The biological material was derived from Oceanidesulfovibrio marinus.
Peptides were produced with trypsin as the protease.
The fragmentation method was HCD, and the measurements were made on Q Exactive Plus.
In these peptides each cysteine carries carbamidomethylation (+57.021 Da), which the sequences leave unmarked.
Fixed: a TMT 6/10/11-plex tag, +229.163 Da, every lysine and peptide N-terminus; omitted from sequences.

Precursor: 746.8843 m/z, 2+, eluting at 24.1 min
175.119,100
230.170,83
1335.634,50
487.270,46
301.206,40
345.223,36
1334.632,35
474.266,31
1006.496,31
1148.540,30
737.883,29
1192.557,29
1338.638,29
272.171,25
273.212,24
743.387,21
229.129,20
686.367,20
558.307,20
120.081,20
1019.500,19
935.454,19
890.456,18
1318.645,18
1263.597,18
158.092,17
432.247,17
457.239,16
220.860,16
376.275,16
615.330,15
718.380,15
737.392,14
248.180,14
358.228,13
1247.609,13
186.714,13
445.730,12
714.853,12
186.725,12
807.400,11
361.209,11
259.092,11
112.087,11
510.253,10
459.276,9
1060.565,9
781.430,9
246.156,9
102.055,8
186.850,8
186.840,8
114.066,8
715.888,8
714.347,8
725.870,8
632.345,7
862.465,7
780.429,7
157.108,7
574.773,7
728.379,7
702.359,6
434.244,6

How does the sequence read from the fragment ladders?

The precursor appears at m/z 746.8843 with charge 2+; its neutral mass is 1491.754 Da.

y series, read from the C-terminus, starting from water plus a proton (19.018):
y1 175.119: +156.101 = R
y2 246.156: +71.037 = A
y3 345.223: +99.067 = V
y4 474.266: +129.043 = E
y(n) 807.400: +333.134 = a mass that would fit F + W, or M(+15.99) + W
y(n) 935.454: +128.054 = a mass that would fit Q, or A + G
y(n) 1006.496: +71.042 = A
y(n) 1192.557: +186.061 = a mass that would fit W, or A + D, or E + G
From the final y ion to the full peptide (MH+): 300.20 = A with the terminal +229.16

With a proton (1.007) as the starting point, the b ladder from the N-terminus reads:
b1 301.206: +300.199 = A with the terminal +229.16
b2 358.228: +57.022 = G
b3 487.270: +129.042 = E
b4 558.307: +71.037 = A
b5 615.330: +57.023 = G
b6 686.367: +71.037 = A
b7 743.387: +57.020 = G
b8 890.456: +147.069 = F
b9 1019.500: +129.044 = E
b10 1148.540: +129.040 = E
b11 1247.609: +99.069 = V
b12 1318.645: +71.036 = A
From the end of the b ladder to the whole peptide (MH+, less water): 156.11 = R

So the match is AGEAGAGFEEVAR, and its mass works out to 1491.752 Da.

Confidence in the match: 0.99
Ions assigned:
175.119,y1
246.156,y2
345.223,y3
474.266,y4
807.400,y7
935.454,y9
1006.496,y10
1192.557,y12
301.206,b1
358.228,b2
487.270,b3
558.307,b4
615.330,b5
686.367,b6
743.387,b7
890.456,b8
1019.500,b9
1148.540,b10
1247.609,b11
1318.645,b12
157.108,y1-H2O
158.092,y1-NH3
229.129,y2-NH3
457.239,y4-NH3
273.212,a1
459.276,a3
862.465,a8
737.883,prec-H2O²⁺
259.092,int. EE
102.055,imm(E)
112.087,imm(R-NH3)
120.081,imm(F)
230.170,intact tag